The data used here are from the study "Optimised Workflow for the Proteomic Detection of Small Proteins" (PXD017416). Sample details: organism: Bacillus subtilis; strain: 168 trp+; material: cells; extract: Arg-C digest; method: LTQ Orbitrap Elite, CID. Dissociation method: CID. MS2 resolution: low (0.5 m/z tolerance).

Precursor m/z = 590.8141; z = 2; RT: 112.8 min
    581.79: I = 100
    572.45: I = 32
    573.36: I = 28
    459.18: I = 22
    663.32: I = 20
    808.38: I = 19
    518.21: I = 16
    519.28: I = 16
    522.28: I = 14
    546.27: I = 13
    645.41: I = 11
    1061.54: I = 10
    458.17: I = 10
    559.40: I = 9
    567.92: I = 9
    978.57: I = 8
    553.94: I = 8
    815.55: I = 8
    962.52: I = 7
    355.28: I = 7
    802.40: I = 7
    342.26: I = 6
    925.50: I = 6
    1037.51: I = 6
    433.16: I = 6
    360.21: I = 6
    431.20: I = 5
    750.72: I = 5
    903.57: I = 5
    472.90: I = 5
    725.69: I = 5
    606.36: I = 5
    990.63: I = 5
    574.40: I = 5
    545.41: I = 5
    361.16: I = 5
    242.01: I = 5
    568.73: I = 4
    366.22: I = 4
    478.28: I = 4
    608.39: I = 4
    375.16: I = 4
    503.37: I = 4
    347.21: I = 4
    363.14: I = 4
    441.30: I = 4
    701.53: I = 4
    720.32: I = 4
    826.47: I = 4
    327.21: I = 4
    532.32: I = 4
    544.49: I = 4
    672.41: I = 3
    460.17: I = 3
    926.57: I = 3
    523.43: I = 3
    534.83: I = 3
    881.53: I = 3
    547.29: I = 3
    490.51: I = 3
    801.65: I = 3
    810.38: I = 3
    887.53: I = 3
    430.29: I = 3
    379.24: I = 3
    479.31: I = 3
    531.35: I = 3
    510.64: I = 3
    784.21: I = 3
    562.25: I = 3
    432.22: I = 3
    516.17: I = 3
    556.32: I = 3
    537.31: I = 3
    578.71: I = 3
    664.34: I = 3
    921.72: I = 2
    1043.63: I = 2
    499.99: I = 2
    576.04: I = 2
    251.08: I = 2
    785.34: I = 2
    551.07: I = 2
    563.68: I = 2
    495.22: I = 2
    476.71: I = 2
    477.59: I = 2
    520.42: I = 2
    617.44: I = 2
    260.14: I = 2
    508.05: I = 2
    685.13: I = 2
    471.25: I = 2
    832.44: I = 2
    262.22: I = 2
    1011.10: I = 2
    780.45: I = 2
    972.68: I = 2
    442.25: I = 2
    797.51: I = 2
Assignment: ALGLYGNITSAT, 0.99
Precursor error: +0.1 ppm; Matched intensity: 32%; Cleavages seen: 6 of 11; Observed mass: 1179.614 Da; Residues whose order the peaks leave open: A1-L4, N7-I8, S10-A11
Interpreted peaks: 581.79 is prec-H2O^2; 663.32 is y7; 808.38 is y8-H2O; 518.21 is b5; 1061.54 is b11; 355.28 is b4; 802.40 is b8; 903.57 is b9; 606.36 is y6; 826.47 is y8; 327.21 is a4; 379.24 is y4; 664.34 is y7 isotope; 260.14 is y3-H2O